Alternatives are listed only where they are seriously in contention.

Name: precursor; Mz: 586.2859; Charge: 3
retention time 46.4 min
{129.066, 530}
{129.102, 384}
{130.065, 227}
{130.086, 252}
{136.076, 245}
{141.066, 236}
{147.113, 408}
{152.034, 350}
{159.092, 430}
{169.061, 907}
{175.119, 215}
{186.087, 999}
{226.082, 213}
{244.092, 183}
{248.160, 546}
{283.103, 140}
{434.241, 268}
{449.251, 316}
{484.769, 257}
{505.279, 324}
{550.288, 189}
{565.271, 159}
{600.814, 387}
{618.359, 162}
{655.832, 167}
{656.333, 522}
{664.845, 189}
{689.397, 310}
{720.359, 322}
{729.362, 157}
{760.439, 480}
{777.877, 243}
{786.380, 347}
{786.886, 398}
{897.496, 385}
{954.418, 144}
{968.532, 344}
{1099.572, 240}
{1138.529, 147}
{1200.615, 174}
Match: GQNEQTMAHAAIAWTK
Match probability: 99%
Modified residues: none; Chemical formula: C75H117N23O24S; Precursor mass error: -0.2 ppm; Share of listed intensity explained: 83%; Cleavages seen: 14 of 15; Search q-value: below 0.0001; Residues the ladder does not order: G1-Q2
Peak labels:
186.087 b2
169.061 b2-NH3
248.160 y2
656.333 y12-NH3 2+
760.439 y7
159.092 immonium W
147.113 y1
786.886 y14 2+ M+1
600.814 y11 2+
897.496 y8
129.102 y1-H2O
786.380 y14 2+
968.532 y9
505.279 y4
720.359 y13-H2O 2+
449.251 y8 2+
689.397 y6
434.241 y3
484.769 y9 2+
130.086 y1-NH3
777.877 y14-NH3 2+
1099.572 y10
226.082 int NE-H2O
550.288 y10 2+
664.845 y12 2+
244.092 int NE
1200.615 y11
655.832 y12-H2O 2+
618.359 y5
729.362 y13 2+
283.103 b3-NH3

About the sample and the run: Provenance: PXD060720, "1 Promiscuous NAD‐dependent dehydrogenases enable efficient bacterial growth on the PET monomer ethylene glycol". Organism of origin: Paracoccus denitrificans SD1. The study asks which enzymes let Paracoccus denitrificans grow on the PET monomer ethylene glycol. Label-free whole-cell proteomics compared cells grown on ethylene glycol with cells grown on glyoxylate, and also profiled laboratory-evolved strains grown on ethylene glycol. Experimental condition: material: cells. Protease used: trypsin. Instrument: Orbitrap Exploris 480, HCD.